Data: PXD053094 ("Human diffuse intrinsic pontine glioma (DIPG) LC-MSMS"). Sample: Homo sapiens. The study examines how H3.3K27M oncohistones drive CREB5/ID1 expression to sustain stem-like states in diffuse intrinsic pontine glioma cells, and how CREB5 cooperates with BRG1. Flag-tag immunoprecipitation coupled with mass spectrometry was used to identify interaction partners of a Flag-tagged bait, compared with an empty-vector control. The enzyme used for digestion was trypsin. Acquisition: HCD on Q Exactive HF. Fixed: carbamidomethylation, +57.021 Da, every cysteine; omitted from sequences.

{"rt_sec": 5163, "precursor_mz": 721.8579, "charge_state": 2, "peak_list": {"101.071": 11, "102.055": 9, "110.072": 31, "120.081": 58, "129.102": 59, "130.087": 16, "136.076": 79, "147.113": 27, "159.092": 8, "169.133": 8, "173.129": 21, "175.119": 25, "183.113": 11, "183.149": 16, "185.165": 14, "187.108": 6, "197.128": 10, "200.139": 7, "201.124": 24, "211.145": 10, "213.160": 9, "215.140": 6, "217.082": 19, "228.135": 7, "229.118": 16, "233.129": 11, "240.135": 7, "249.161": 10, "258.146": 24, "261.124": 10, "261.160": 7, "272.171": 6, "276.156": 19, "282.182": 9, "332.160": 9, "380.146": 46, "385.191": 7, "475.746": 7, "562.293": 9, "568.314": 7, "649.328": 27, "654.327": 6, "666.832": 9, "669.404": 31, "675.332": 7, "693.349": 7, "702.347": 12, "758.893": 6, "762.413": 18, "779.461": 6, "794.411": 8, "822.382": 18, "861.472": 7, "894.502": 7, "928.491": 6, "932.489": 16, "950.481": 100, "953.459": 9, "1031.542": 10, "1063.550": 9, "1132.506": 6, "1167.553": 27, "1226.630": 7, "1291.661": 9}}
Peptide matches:
1. TDYIPLLDVDEK plus a sodium ion in place of a proton (+21.982 Da), site not determined | probable
Protein: Microtubule-associated protein 4 (MAP4, P27816)
Position in protein: 45-56
Protein's organism: Homo sapiens
Explained peaks: 102.055 = imm. E | 129.102 = y1-H2O | 130.087 = y1-NH3 | 136.076 = imm. Y | 147.113 = y1 | 217.082 = b2 | 258.146 = y2-H2O | 276.156 = y2 | 380.146 = b3 | 475.746 = y8^2+ | 675.332 = int PLLD(+21.98)VD | 950.481 = y8 | 953.459 = b8 | 1167.553 = b10 | 1226.630 = y10